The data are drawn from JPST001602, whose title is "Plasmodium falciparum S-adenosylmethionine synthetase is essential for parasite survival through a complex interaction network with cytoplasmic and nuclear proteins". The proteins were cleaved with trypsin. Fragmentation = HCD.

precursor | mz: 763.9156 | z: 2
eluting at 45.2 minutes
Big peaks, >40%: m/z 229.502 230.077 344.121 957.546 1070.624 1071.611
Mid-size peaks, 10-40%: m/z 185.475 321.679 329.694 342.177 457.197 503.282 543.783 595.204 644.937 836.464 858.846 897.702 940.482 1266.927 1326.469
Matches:
  DNNIINNLIQDLK: 0.90
Modified residues: none
Explained intensity: 43%
Backbone bonds with an ion: 5 of 12
Measured neutral mass: 1525.817 Da
Annotation: 230.077 (b2) | 1070.624 (y9) | 957.546 (y8) | 344.121 (b3) | 503.282 (y4) | 342.177 (internal NNI)